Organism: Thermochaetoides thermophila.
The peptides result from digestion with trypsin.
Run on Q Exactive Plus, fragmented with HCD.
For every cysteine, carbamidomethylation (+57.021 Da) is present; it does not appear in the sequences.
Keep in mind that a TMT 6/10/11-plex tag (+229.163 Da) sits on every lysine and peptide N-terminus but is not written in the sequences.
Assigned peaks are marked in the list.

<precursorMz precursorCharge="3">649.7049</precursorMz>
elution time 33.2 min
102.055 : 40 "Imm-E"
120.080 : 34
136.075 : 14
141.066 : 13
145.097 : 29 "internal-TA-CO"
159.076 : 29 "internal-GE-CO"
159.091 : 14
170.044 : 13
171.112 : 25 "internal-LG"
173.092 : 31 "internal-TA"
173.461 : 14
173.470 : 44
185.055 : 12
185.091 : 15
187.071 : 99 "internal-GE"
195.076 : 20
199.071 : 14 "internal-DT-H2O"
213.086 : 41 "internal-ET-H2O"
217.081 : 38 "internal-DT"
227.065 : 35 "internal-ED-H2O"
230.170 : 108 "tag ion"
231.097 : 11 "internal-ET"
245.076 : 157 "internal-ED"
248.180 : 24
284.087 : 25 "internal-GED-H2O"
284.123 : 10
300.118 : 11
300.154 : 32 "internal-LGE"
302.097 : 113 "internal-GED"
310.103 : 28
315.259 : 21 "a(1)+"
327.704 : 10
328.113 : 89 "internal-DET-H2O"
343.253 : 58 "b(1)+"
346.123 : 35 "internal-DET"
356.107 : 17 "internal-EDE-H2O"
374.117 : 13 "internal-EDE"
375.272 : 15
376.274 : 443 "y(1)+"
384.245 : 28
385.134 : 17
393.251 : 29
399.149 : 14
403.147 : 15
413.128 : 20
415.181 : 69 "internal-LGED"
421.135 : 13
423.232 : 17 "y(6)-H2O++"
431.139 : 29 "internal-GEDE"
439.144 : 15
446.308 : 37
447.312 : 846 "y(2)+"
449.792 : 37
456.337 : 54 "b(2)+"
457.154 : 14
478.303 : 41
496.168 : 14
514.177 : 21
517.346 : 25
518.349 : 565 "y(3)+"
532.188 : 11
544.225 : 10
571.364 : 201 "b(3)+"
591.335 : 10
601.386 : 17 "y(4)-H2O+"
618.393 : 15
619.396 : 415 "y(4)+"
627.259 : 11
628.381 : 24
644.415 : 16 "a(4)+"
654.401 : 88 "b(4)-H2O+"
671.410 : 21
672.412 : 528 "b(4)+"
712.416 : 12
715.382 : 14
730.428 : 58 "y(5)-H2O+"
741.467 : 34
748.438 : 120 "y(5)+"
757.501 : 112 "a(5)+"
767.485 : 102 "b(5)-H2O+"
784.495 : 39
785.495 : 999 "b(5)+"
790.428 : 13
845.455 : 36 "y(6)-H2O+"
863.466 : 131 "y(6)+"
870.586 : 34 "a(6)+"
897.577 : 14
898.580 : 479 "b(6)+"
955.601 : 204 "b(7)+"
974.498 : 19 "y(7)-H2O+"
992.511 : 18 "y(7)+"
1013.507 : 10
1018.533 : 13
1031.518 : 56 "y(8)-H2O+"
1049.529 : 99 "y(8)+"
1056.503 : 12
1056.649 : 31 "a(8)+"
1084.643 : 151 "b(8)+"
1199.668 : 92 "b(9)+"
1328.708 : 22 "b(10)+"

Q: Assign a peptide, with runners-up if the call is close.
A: ILDTLLGEDETAAK - 99%

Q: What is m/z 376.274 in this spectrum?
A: m/z 376.274 corresponds to y(1)+, i.e. the last residue (K), charge 1+.

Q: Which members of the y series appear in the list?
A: y1, y2, y3, y4, y5, y6, y7 and y8.

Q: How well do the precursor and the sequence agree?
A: The theoretical m/z is 649.7065, which gives an error of -2.5 ppm.